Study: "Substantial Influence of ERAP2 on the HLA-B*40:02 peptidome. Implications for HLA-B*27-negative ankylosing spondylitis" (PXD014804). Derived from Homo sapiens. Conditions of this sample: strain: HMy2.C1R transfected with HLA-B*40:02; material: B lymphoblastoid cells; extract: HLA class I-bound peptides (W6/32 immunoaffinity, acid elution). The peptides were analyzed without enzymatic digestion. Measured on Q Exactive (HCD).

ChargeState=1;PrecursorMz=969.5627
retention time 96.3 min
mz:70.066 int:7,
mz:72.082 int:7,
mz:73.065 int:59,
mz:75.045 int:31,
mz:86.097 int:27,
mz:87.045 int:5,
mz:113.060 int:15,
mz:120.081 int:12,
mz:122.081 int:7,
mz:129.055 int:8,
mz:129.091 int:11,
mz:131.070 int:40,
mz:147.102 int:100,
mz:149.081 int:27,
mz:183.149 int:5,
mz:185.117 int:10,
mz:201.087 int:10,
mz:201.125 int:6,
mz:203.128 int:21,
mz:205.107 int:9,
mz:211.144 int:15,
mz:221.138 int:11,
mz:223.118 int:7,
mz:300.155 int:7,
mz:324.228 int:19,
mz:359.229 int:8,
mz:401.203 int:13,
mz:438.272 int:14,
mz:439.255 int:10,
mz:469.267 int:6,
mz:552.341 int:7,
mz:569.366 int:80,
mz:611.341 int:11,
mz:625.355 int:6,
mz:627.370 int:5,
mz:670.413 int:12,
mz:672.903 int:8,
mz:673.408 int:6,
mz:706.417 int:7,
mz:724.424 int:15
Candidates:
  GELTPILVQ (prob. 60%)
  AEVTPLLNL (prob. 30%)
Different peptides fit this precursor.
Precursor neutral mass: 968.555 Da
Identified fragments, taking the likeliest candidate: y(3) (359.229); y(5) (569.366); y(6) (670.413); b(3) (300.155); b(4) (401.203); b(6) (611.341); b(7) (724.424); y(5)-NH3 (552.341); b(7)-H2O (706.417); internal-PIL (324.228); imm(P) (70.066); imm(V) (72.082); imm(L/I) (86.097)